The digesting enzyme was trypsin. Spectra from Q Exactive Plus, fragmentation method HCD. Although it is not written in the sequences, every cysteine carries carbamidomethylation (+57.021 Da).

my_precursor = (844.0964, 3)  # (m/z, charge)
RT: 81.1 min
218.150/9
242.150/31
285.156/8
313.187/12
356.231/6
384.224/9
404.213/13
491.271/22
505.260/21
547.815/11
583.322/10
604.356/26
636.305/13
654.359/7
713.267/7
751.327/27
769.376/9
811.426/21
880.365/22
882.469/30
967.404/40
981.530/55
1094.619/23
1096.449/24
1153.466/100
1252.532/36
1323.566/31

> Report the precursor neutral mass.
Mass (neutral) 2529.267 Da, computed as (m/z − 1.00728) × 3.

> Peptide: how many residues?
Residues: 26.

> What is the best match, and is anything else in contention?
AVAAAQAADIVLLAVGESEDMTGEAK
Probability correct: 99%

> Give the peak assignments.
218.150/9 [y2]
242.150/31 [b3]
285.156/8 [?]
313.187/12 [b4]
356.231/6 [a5]
384.224/9 [b5]
404.213/13 [y4]
491.271/22 [?]
505.260/21 [y5]
547.815/11 [?]
583.322/10 [b7]
604.356/26 [?]
636.305/13 [y6]
654.359/7 [b8]
713.267/7 [?]
751.327/27 [y7]
769.376/9 [b9]
811.426/21 [?]
880.365/22 [y8]
882.469/30 [b10]
967.404/40 [y9]
981.530/55 [b11]
1094.619/23 [b12]
1096.449/24 [y10]
1153.466/100 [y11]
1252.532/36 [y12]
1323.566/31 [y13]

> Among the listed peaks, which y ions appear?
y2, y4, y5, y6, y7, y8, y9, y10, y11, y12 and y13.

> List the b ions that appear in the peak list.
b3, b4, b5, b7, b8, b9, b10, b11 and b12.

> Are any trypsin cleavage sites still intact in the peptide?
Missed sites: 0.

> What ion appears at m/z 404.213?
mz=404.213; ion=y4; description=the last 4 residues (GEAK), charge 1+